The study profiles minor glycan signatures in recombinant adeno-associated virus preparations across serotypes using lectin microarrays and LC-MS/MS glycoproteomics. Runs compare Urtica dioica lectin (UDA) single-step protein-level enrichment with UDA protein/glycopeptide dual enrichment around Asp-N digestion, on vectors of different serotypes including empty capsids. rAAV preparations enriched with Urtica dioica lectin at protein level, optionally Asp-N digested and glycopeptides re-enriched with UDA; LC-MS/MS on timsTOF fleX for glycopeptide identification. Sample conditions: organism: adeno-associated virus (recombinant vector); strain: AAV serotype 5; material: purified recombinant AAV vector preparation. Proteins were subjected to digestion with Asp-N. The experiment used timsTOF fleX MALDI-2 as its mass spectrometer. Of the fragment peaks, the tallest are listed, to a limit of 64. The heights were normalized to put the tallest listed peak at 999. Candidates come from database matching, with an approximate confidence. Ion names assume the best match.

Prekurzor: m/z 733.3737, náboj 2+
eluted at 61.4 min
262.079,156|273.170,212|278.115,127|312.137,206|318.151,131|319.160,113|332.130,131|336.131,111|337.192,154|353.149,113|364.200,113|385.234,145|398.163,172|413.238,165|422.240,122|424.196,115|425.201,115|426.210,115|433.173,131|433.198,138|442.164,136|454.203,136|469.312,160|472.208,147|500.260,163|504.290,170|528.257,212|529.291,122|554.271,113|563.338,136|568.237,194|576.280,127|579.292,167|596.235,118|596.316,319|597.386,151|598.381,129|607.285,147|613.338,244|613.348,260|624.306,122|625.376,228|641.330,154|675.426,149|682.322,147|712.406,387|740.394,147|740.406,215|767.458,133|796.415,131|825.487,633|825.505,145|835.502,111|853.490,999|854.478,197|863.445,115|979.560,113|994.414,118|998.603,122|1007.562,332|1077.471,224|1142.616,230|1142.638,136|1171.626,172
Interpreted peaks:
528.257: b(5)+
641.330: b(6)+
740.406: b(7)+
853.490: b(8)+
1007.562: b(10)+
504.290: b(10)++
278.115: y(2)-H2O+
442.164: y(3)-NH3+
596.235: y(5)-NH3+
454.203: b(4)-NH3+
624.306: b(6)-NH3+
500.260: a(5)+
Candidates:
- DQARGLVLPGYNY [moderate, 75%]